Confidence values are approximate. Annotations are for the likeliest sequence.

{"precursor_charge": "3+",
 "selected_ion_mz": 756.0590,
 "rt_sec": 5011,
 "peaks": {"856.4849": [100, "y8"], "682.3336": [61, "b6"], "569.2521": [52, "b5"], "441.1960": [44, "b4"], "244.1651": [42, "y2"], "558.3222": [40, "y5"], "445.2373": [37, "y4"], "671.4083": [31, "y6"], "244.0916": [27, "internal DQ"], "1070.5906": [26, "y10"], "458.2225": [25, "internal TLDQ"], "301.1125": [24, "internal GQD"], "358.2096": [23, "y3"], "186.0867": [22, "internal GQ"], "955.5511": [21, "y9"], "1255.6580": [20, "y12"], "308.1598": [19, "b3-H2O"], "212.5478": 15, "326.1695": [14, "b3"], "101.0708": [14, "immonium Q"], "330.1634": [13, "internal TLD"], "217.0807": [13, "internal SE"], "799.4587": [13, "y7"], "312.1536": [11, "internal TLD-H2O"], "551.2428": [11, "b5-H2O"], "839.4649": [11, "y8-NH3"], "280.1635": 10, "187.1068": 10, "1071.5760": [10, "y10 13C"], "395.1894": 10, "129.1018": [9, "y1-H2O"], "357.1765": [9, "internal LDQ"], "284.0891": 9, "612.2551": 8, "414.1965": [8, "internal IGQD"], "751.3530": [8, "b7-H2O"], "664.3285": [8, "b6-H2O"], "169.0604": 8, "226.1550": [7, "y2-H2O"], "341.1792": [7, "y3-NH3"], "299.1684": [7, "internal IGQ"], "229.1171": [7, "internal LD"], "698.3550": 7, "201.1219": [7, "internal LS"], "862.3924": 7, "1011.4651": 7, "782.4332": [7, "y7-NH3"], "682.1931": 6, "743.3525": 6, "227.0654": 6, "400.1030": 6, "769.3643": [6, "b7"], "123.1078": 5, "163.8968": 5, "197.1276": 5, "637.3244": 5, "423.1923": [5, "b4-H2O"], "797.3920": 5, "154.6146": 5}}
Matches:
- (pyro)-QTLDQLSEIGQDVGQLLSNPK (confident, 99%)
Molecular formula: C97H160N26O36
Monoisotopic mass: 2265.1489 Da
Share of listed intensity explained: 85%
Bond coverage: 15 of 20
Observed mass: 2265.155 Da
Residues whose order the peaks leave open: Q1-L3, E8-I9, G10-Q11, P20-K21

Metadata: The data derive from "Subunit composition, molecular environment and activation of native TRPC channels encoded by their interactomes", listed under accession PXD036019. The study's record names Mus musculus and Rattus norvegicus. The peptides come from proteins digested with trypsin.